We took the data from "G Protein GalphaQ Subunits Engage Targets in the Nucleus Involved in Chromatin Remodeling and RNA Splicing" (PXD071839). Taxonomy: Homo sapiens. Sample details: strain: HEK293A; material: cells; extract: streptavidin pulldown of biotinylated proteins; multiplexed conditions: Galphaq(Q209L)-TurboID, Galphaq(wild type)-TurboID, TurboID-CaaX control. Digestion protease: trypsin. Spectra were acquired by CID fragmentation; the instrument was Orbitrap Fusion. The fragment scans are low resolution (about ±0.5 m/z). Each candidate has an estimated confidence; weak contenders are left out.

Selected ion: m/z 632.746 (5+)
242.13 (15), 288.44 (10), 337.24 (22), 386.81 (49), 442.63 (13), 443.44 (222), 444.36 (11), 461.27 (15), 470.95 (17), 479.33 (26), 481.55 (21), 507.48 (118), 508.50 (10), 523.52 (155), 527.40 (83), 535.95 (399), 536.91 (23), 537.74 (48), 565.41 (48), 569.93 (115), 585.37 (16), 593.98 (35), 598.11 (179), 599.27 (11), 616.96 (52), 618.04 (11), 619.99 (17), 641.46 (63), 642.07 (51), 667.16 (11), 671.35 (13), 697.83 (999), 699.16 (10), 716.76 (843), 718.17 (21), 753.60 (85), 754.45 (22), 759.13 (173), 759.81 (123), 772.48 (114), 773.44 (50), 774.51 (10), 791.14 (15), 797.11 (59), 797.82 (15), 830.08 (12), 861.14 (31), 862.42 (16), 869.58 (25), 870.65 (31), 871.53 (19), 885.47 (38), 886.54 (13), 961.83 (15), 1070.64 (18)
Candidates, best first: {"[+304.2071]-SSPPVLQGPAPAGFSQHPGLLVPHTHAR": "fairly confident"}
Modified residues: a TMTpro tag on the N-terminus | Elemental formula: C137[13C]7H224N40[15N]2O38 | Monoisotopic mass: 3158.7062 Da | Bond coverage: 6 of 27 | Source protein: Protein transport protein Sec16A (SEC16A, O15027) | Location: 73-100 | Organism: Homo sapiens | Observed mass: 3158.694 Da | Residues whose order the peaks leave open: S1-S2, P3-V5, P9-A10, P11-R28
Ion assignments: b6++ 443.44, b2 479.33, b7++ 507.48, b8++ 535.95, y18+++ 641.46, y20+++ 697.83, y21+++ 716.76, y22+++ 759.13, b5 772.48, b5 isotope 773.44, b6 885.47, b6 isotope 886.54